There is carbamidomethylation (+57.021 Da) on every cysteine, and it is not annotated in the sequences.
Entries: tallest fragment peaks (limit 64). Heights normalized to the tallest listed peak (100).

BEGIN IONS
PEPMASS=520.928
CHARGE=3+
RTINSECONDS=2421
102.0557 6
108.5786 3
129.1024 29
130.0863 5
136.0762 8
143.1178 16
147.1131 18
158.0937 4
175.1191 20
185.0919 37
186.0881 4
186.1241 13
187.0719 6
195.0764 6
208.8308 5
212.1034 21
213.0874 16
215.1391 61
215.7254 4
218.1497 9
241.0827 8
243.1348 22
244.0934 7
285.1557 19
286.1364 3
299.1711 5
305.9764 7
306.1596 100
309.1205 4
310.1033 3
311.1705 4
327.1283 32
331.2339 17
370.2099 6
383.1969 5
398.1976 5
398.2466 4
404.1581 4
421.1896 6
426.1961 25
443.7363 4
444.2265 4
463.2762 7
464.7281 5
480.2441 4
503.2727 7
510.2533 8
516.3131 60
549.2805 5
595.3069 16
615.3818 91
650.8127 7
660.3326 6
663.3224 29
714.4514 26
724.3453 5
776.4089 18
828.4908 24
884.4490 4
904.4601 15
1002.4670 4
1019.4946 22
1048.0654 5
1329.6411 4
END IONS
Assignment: IEEGLDQINKDMR, 99%
PTMs: none | Monoisotopic mass: 1559.7614 Da | Matched intensity: 38% | Backbone bonds with an ion: 11 of 12 | Source protein: Synaptosomal-associated protein 23 (SNAP23, O00161) | Residues: 55-67 | Observed mass: 1559.762 Da
What each peak is: immonium E 102.0557, y1-NH3 158.0937, y1 175.1191, a2 215.1391, b2 243.1348, y2 306.1596, y3-NH3 404.1581, y3 421.1896, y7-H2O²⁺ 443.7363, y7-NH3²⁺ 444.2265, y8²⁺ 510.2533, y4 549.2805, y10²⁺ 595.3069, y11-H2O²⁺ 650.8127, y5 663.3224, y12²⁺ 724.3453, y6 776.4089, y7 904.4601, y8-NH3 1002.4670, y8 1019.4946

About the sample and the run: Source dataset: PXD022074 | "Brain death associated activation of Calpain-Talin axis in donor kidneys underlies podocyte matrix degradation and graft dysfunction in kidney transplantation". Derived from Homo sapiens. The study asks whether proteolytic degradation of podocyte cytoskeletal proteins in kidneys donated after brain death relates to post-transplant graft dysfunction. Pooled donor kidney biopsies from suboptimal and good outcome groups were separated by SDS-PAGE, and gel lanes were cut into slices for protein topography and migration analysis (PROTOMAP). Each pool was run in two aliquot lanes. Sample details: run type: fraction series; material: kidney cortex biopsy, pooled; fraction: gel slice 19. The peptides result from digestion with trypsin. Instrument | Q Exactive HF.